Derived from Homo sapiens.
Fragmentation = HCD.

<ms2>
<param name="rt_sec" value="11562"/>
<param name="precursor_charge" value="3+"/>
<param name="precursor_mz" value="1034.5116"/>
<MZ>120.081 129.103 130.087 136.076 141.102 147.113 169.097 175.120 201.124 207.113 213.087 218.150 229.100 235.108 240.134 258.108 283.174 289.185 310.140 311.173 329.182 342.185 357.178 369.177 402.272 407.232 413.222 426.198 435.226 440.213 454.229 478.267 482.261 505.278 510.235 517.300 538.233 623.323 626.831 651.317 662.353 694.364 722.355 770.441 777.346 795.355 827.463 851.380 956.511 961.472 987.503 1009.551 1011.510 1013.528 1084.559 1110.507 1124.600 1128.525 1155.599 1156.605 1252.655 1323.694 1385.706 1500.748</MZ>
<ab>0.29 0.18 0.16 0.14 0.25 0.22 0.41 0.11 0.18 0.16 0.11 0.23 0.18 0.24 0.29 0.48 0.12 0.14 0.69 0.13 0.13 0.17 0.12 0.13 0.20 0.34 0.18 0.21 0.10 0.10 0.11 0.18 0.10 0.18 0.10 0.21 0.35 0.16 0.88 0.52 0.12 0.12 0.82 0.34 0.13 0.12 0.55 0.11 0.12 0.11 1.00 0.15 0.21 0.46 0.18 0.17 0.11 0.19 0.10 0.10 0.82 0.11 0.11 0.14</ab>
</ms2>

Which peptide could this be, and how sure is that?
SFVTSFSGSEVPPDPMLAPAAGEGPGVDLAAK
Confidence: 0.99

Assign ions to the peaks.
| m/z | ion |
|---|---|
| 147.113 | y1 |
| 218.150 | y2 |
| 289.185 | y3 |
| 402.272 | y4 |
| 517.300 | y5 |
| 770.441 | y8 |
| 827.463 | y9 |
| 956.511 | y10 |
| 1013.528 | y11 |
| 1084.559 | y12 |
| 1155.599 | y13 |
| 1252.655 | y14 |
| 626.831 | y14 2+ |
| 1323.694 | y15 |
| 662.353 | y15 2+ |
| 987.503 | y21 2+ |
| 235.108 | b2 |
| 435.226 | b4 |
| 1128.525 | b11 |
| 129.103 | y1-H2O |
| 130.087 | y1-NH3 |
| 201.124 | y2-NH3 |
| 651.317 | b6-H2O |
| 1110.507 | b11-H2O |
| 207.113 | a2 |
| 407.232 | a4 |
| 141.102 | internal AP-CO |
| 169.097 | internal AP |
| 213.087 | internal PD |
| 229.100 | internal PM |
| 240.134 | internal APA |
| 258.108 | internal AGE |
| 310.140 | internal PPD |
| 311.173 | internal APAA |
| 342.185 | internal PML |
| 369.177 | internal PGVD |
| 413.222 | internal PMLA |
| 426.198 | internal PAAGE |
| 482.261 | internal PGVDL |
| 538.233 | internal PPDPM |
| 120.081 | imm F |
| 1156.605 | y13 M+1 |

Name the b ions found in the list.
b2, b4 and b11.

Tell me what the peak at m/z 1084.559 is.
m/z 1084.559 is due to y12, that is, the last 12 residues (AGEGPGVDLAAK), charge 1+.

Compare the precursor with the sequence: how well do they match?
Theoretical m/z = 1034.5094, thus error = +2.1 ppm.